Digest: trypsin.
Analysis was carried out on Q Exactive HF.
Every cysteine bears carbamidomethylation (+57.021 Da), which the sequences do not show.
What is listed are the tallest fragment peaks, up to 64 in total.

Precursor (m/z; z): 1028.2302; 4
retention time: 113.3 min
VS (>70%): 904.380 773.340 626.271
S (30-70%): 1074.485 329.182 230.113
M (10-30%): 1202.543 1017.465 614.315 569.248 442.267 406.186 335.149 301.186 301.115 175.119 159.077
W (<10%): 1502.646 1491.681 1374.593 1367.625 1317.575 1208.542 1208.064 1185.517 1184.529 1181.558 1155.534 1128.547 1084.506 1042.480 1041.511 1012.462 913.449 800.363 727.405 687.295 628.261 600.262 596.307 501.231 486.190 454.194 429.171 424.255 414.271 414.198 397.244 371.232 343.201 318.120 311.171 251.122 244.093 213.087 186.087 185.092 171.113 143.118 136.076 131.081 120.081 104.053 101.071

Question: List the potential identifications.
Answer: SAAVLN[Deamidated]GIGEQSPDINQGVDRADGEIGAGDQGLMFGYACR 0.95

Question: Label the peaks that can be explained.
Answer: immonium Q = 101.071; immonium M = 104.053; immonium F = 120.081; a2 = 131.081; immonium Y = 136.076; AV-CO internal = 143.118; b2 = 159.077; AV internal = 171.113; y1 = 175.119; SP internal = 185.092; QG internal = 186.087; PD internal = 213.087; b3 = 230.113; DQ internal = 244.093; GDQ internal = 301.115; a4 = 301.186; b4-H2O = 311.171; y2-NH3 = 318.120; b4 = 329.182; y2 = 335.149; y3 = 406.186; DQGL internal = 414.198; a5 = 414.271; b5-H2O = 424.255; b5 = 442.267; y4 = 569.248; b7-H2O = 596.307; b7 = 614.315; y5 = 626.271; b8 = 727.405; y6 = 773.340; y7 = 904.380; y8 = 1017.465; b11 = 1041.511; y9 = 1074.485; b12 = 1128.547; y10-NH3 = 1185.517; y10 = 1202.543; y11 = 1317.575; y12 = 1374.593; y28++ = 1491.681; y14 = 1502.646